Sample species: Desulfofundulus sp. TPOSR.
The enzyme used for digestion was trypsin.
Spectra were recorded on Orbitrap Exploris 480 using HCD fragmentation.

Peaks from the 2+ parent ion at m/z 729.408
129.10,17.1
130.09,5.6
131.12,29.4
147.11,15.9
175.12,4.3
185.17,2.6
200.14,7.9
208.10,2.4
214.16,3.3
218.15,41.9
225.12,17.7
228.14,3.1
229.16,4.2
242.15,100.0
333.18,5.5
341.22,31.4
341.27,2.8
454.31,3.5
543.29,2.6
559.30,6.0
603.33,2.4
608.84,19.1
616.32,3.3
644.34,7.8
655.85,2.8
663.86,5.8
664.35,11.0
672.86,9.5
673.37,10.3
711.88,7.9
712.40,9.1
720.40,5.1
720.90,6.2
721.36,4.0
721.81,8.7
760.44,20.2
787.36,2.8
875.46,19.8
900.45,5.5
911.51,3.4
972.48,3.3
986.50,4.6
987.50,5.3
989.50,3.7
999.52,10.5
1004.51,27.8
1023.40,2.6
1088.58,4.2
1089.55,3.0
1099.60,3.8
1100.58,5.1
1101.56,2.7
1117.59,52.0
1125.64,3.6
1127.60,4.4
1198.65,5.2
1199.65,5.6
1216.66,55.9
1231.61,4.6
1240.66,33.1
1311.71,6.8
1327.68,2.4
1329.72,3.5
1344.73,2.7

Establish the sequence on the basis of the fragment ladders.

Neutral precursor mass: 1456.801 Da, from m/z 729.408 at charge 2+.

y ladder (C-terminus first), start = water + proton (19.018):
y1 147.11: +128.09 = K
y2 218.15: +71.04 = A
y3 333.18: +115.03 = D
y ion 760.44: +427.26 = an unresolved gap
y ion 875.46: +115.02 = D
y ion 1004.51: +129.05 = E
y ion 1117.59: +113.08 = L/I
y ion 1216.66: +99.07 = V
y ion 1344.73: +128.07 = Q
End of the y ladder to MH+: 113.08 = L/I

Stepping through the b ions from the N-terminus, beginning from a proton (1.007):
b2 242.15: +241.14 = a gap that may be L/I + Q (this step gives no order)
b3 341.22: +99.07 = V
b4 454.31: +113.09 = L/I
b ion 1125.64: +671.33 = an unresolved gap
b ion 1240.66: +115.02 = D
b ion 1311.71: +71.05 = A
Going from the last b ion to the whole peptide (MH+ minus water): 128.09 = K

These singly charged ions give only part of the sequence: LQVLED(427.26 Da)DAK. L stands for leucine or isoleucine, which have the same mass.

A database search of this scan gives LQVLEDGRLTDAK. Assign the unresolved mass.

427.26 = GRLT (calculated 427.254)
Total: 1456.789 Da calculated, 1456.801 Da from the precursor.

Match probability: 0.99
Marked peaks:
ion	m/z
y1	147.11
y2	218.15
y3	333.18
y7	760.44
y8	875.46
y9	1004.51
y10	1117.59
y10++	559.30
y11	1216.66
y11++	608.84
y12	1344.73
y12++	672.86
b2	242.15
b3	341.22
b4	454.31
b10	1125.64
b11	1240.66
b12	1311.71
y1-H2O	129.10
y1-NH3	130.09
y2-H2O	200.14
y9-H2O	986.50
y11-H2O	1198.65
y11-NH3	1199.65
y12-NH3	1327.68
y12-H2O++	663.86
y12-NH3++	664.35
b2-NH3	225.12
a2	214.16
prec-H2O++	720.40
prec-NH3++	720.90
y12++ M+1	673.37
y9-H2O M+1	987.50